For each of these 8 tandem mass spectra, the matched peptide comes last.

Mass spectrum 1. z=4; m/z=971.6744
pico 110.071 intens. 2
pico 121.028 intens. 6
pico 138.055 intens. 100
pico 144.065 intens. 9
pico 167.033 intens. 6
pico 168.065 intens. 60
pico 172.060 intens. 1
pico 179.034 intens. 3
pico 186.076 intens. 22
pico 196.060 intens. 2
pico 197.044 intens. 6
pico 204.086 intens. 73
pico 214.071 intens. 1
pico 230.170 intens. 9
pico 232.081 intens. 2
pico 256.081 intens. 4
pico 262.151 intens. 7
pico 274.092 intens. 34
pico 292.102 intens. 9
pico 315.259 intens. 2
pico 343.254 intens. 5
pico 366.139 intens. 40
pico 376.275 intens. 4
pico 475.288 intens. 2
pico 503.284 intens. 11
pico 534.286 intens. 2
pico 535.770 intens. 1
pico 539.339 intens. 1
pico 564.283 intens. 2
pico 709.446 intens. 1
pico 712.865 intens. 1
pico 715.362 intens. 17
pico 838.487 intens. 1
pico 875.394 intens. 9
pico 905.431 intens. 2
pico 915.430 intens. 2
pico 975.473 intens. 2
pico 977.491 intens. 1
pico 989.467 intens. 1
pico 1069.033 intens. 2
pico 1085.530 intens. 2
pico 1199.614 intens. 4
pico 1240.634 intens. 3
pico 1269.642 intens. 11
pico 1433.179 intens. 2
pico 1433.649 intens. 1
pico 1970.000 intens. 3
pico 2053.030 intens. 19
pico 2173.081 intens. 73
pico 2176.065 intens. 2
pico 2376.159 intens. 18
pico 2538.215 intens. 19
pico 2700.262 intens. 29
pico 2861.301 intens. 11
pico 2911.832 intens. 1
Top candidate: (tmt)-LC(cam)PDC(cam)PLLAPLN(HexNAc4Hex5NeuAc1)DSR, very likely, 90%
Precursor mass error: -1.3 ppm; Backbone bonds with an ion: 7 of 14; From protein: Alpha-2-HS-glycoprotein (AHSG, P12763); Position in protein: 145-159
Explained peaks: 138.055: HexNAc fragment, 144.065: HexNAc fragment, 168.065: HexNAc-2H2O, 186.076: HexNAc-H2O, 204.086: HexNAc, 230.170: intact tag, 262.151: y2, 274.092: NeuAc-H2O, 292.102: NeuAc, 315.259: a1, 343.254: b1, 366.139: HexHexNAc, 475.288: a2, 503.284: b2, 715.362: b4, 875.394: b5, 1085.530: b7, 1269.642: b9, 1970.000: Y0, 2173.081: Y1, 2376.159: Y2, 2538.215: Y3, 2700.262: Y4

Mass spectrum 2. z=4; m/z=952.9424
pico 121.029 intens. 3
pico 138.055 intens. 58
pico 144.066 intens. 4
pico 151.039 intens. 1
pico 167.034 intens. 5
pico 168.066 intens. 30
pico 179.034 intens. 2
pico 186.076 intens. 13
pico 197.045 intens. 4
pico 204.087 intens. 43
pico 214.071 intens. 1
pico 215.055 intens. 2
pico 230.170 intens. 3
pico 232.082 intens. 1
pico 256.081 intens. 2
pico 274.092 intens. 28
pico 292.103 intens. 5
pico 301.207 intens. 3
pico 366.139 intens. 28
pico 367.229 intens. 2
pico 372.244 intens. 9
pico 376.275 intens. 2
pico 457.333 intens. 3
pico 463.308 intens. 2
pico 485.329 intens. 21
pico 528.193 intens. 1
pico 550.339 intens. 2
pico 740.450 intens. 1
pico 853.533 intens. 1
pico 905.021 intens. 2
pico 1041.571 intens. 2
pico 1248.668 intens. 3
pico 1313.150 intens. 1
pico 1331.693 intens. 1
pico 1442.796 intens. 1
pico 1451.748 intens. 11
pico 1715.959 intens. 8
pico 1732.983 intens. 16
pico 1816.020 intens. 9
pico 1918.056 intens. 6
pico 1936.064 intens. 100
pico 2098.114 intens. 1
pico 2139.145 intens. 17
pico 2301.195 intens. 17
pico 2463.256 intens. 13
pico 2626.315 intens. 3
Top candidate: (tmt)-AAIPSALDTNSSK(tmt) carrying about 2076 Da of N-glycan of unsettled composition, very likely, 90%
Explained peaks: 138.055: HexNAc fragment, 144.066: HexNAc fragment, 168.066: HexNAc-2H2O, 186.076: HexNAc-H2O, 204.087: HexNAc, 230.170: intact tag, 274.092: NeuAc-H2O, 292.103: NeuAc, 301.207: b1, 366.139: HexHexNAc, 372.244: b2, 376.275: y1, 457.333: a3, 463.308: y2, 485.329: b3, 528.193: Hex2HexNAc, 550.339: y3, 740.450: b6, 853.533: b7, 1248.668: y10, 1313.150: Y5++, 1732.983: Y0, 1936.064: Y1, 2139.145: Y2, 2301.195: Y3, 2463.256: Y4

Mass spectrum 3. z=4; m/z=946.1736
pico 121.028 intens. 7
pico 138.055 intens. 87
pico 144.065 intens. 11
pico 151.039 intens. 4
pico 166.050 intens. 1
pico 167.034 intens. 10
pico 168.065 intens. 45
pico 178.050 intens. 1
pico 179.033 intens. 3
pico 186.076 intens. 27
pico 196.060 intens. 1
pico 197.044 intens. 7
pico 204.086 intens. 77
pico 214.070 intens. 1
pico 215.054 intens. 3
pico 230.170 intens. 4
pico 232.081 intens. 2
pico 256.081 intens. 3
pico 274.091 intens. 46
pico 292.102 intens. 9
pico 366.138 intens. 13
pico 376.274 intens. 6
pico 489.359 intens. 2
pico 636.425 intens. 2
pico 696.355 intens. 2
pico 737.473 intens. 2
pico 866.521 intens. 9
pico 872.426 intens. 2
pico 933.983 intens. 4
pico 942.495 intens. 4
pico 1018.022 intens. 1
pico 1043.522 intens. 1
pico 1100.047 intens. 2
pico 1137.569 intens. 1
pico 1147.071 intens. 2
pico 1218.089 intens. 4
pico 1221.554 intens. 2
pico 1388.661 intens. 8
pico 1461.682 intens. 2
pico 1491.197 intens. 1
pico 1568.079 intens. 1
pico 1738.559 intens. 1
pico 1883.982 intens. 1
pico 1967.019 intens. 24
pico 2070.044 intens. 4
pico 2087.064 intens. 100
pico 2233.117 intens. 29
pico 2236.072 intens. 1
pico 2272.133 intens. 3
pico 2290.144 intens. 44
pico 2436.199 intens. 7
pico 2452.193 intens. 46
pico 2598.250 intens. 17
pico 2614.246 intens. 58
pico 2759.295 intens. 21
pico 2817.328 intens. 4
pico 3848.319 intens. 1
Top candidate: (tmt)-NDRN(HexNAc4Hex4Fuc1NeuAc1)SSDETFLK(tmt), very likely, 90%
Precursor mass error: +1.1 ppm; Backbone bonds with an ion: 5 of 11; From protein: Transmembrane glycoprotein NMB (GPNMB, Q14956); Position in protein: 246-257
Explained peaks: 138.055: HexNAc fragment, 144.065: HexNAc fragment, 168.065: HexNAc-2H2O, 186.076: HexNAc-H2O, 204.086: HexNAc, 230.170: intact tag, 274.091: NeuAc-H2O, 292.102: NeuAc, 366.138: HexHexNAc, 376.274: y1, 489.359: y2, 636.425: y3, 696.355: Y1+++, 737.473: y4, 866.521: y5, 942.495: Y0++, 1388.661: Y5++, 1883.982: Y0, 2087.064: Y1, 2233.117: Y1+Fuc, 2290.144: Y2, 2436.199: Y2+Fuc, 2452.193: Y3, 2614.246: Y4

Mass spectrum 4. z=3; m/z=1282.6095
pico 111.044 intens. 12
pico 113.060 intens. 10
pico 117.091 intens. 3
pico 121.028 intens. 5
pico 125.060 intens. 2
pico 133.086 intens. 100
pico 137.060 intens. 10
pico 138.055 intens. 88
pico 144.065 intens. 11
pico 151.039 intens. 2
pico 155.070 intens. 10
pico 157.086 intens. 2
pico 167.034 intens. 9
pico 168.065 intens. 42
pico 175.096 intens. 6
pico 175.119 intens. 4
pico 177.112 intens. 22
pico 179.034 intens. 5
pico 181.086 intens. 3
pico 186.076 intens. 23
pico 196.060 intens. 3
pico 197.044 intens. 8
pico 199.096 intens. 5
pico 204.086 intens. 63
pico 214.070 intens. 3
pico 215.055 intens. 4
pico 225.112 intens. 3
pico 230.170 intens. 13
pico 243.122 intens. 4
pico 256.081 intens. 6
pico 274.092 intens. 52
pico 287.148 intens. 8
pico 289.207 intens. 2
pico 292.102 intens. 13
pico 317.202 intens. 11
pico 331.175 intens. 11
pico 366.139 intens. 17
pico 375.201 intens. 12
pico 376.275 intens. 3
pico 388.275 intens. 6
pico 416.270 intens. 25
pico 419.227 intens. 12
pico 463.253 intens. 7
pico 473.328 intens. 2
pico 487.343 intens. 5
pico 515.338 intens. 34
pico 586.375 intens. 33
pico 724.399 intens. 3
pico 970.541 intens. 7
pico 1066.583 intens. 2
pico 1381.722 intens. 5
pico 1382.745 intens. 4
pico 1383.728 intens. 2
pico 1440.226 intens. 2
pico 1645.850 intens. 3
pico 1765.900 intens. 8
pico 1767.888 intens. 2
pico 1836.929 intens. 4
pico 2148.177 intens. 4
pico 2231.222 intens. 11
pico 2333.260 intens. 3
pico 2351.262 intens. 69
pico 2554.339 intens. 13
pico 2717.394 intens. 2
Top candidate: (tmt)-SVVAPATDGGLNLTSTFLR plus an N-glycan near 1696 Da; its composition is open, taking the precursor as the M+2 isotope peak, very likely, 90%
Explained peaks: 138.055: HexNAc fragment, 144.065: HexNAc fragment, 168.065: HexNAc-2H2O, 175.119: y1, 186.076: HexNAc-H2O, 204.086: HexNAc, 230.170: intact tag, 289.207: a1, 317.202: b1, 366.139: HexHexNAc, 388.275: a2, 416.270: b2, 487.343: a3, 515.338: b3, 586.375: b4, 724.399: y6, 970.541: b8, 2148.177: Y0, 2351.262: Y1, 2554.339: Y2

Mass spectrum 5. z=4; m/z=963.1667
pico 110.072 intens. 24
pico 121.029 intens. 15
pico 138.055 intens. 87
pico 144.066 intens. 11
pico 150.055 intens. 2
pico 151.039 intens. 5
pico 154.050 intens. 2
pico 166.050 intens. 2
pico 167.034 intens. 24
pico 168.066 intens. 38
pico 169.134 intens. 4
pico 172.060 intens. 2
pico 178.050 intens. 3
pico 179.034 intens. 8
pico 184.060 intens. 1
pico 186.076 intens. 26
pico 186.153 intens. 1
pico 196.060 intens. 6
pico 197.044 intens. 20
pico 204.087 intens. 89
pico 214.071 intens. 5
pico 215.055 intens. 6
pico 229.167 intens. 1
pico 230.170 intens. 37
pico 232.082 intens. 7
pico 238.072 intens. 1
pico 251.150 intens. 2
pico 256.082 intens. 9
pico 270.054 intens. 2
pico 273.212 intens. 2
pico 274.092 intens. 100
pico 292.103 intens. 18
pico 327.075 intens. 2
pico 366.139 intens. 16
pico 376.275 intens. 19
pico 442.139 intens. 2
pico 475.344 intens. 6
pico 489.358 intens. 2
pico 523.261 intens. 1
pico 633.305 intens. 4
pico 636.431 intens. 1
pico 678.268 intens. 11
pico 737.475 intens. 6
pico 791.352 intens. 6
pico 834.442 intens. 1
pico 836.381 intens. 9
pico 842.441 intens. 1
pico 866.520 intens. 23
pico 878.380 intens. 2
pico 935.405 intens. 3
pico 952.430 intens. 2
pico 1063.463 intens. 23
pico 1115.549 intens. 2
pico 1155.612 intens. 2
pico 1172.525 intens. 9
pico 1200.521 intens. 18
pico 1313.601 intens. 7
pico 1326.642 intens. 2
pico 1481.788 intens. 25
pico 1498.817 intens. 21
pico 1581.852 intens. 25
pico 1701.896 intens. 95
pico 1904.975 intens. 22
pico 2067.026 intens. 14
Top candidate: (tmt)-NSSDETFLK(tmt) with an N-glycan of about 2351 Da, composition not settled, very likely, 90%
Explained peaks: 138.055: HexNAc fragment, 144.066: HexNAc fragment, 168.066: HexNAc-2H2O, 186.076: HexNAc-H2O, 204.087: HexNAc, 230.170: intact tag, 366.139: HexHexNAc, 376.275: y1, 489.358: y2, 633.305: b4, 636.431: y3, 737.475: y4, 866.520: y5, 1155.612: y8, 1498.817: Y0, 1701.896: Y1, 1904.975: Y2, 2067.026: Y3

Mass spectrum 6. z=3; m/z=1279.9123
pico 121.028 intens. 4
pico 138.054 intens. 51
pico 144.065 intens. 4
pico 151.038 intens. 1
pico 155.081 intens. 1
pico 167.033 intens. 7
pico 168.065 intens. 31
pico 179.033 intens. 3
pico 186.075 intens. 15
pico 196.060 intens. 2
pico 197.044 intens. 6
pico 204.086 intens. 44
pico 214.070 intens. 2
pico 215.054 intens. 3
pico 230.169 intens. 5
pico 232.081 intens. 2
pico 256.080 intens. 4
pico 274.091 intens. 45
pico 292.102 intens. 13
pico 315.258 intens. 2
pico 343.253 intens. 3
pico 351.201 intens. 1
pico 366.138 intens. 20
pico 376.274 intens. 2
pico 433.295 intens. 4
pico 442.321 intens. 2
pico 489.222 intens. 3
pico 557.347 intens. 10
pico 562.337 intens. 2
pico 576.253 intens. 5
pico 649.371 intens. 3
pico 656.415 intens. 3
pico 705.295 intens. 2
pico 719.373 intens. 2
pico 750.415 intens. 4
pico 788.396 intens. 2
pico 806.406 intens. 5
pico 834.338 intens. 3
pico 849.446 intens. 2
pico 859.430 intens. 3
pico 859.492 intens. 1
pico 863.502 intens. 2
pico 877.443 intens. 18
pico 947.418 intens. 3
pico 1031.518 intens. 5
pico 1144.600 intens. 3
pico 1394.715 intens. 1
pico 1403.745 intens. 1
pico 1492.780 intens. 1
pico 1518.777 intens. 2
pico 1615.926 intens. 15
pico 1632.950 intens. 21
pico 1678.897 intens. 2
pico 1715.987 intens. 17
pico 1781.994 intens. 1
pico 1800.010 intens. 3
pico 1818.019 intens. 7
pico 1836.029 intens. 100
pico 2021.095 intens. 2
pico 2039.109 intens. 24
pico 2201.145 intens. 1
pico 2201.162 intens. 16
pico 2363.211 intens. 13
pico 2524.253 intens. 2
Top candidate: (tmt)-IVDVN(HexNAc4Hex5NeuAc2)LTSEGK(tmt), very likely, 90%
Precursor mass error: -1.9 ppm; Backbone bonds with an ion: 10 of 10; From protein: Transmembrane 9 superfamily member 3 (TM9SF3, Q9HD45); Position in protein: 170-180
Explained peaks: 138.054: HexNAc fragment, 144.065: HexNAc fragment, 168.065: HexNAc-2H2O, 186.075: HexNAc-H2O, 204.086: HexNAc, 230.169: intact tag, 274.091: NeuAc-H2O, 292.102: NeuAc, 315.258: a1, 343.253: b1, 366.138: HexHexNAc, 376.274: y1, 433.295: y2, 442.321: b2, 557.347: b3, 562.337: y3, 649.371: y4, 656.415: b4, 750.415: y5, 863.502: y6, 1632.950: Y0, 1836.029: Y1, 2039.109: Y2, 2201.162: Y3, 2363.211: Y4

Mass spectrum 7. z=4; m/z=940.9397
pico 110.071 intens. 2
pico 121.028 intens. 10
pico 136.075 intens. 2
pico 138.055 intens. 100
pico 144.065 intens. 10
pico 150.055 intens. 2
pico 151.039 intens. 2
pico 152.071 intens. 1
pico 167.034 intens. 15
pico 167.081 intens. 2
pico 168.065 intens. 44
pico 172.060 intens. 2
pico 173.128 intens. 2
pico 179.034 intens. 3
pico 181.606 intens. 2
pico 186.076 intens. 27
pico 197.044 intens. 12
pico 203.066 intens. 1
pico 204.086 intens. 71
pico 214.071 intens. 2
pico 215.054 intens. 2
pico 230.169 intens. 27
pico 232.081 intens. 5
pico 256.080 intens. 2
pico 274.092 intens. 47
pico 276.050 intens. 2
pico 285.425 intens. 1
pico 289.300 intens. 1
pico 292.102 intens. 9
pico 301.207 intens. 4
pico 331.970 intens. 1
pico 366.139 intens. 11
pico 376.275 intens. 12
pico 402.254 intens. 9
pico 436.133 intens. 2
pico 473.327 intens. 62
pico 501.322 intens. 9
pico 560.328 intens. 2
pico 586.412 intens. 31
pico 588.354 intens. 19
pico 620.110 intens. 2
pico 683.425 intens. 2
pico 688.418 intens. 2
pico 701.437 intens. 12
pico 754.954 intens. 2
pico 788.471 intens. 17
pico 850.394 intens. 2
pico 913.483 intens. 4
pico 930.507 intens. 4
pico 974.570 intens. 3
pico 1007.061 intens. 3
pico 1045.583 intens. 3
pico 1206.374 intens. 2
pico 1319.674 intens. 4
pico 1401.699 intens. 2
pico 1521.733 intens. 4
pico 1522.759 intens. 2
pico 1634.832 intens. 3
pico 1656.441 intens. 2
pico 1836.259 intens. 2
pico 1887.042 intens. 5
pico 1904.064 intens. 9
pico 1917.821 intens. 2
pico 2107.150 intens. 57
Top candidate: (tmt)-ATVSINDSVSDLPK(tmt), glycosylated (about 1857 Da of glycan, composition uncertain), very likely, 90%
Explained peaks: 138.055: HexNAc fragment, 144.065: HexNAc fragment, 168.065: HexNAc-2H2O, 186.076: HexNAc-H2O, 203.066: int. DS, 204.086: HexNAc, 230.169: intact tag, 274.092: NeuAc-H2O, 292.102: NeuAc, 301.207: b1, 366.139: HexHexNAc, 376.275: y1, 402.254: b2, 473.327: y2, 501.322: b3, 586.412: y3, 588.354: b4, 683.425: b5-H2O, 701.437: b5, 788.471: y5, 913.483: b7-NH3, 930.507: b7, 974.570: y7, 1904.064: Y0, 2107.150: Y1

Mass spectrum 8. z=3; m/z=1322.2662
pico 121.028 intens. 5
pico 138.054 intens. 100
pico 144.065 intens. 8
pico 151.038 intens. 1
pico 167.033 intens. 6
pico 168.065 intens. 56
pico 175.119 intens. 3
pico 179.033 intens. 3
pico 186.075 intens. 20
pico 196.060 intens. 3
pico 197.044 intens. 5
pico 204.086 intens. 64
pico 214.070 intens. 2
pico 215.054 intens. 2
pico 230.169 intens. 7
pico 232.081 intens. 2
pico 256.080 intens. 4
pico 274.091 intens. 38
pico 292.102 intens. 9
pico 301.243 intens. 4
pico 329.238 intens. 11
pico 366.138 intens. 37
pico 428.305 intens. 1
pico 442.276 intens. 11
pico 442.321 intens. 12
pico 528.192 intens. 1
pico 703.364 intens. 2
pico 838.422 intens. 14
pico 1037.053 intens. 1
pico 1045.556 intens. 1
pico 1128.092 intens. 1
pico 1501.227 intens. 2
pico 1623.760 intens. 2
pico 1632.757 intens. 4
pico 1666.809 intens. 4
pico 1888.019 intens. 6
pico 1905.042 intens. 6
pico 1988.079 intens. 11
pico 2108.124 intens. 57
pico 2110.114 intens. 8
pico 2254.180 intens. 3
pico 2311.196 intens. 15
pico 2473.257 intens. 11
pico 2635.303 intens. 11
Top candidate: (tmt)-VLPVN(HexNAc4Hex5Fuc1NeuAc1)VTDYC(cam)QLVR, very likely, 90%
Precursor mass error: +0.6 ppm; Backbone bonds with an ion: 4 of 13; From protein: Fibrillin-1 (FBN1, P35555); Position in protein: 444-457
Explained peaks: 138.054: HexNAc fragment, 144.065: HexNAc fragment, 168.065: HexNAc-2H2O, 175.119: y1, 186.075: HexNAc-H2O, 204.086: HexNAc, 230.169: intact tag, 274.091: NeuAc-H2O, 292.102: NeuAc, 301.243: a1, 329.238: b1, 366.138: HexHexNAc, 442.321: b2, 528.192: Hex2HexNAc, 838.422: y6, 1905.042: Y0, 2108.124: Y1, 2254.180: Y1+Fuc, 2311.196: Y2, 2473.257: Y3, 2635.303: Y4

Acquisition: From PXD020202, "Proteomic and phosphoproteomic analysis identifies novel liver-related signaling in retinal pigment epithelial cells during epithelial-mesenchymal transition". The sample under study is from Homo sapiens. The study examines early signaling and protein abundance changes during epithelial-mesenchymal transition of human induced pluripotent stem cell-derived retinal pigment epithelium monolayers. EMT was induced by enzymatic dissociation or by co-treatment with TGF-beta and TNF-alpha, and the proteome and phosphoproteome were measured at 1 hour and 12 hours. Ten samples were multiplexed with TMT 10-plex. enzyme=trypsin. Tandem mass spectra were obtained on Q Exactive. The peak lists were processed by MaxQuant, which moves fragments of known charge to their 1+ m/z.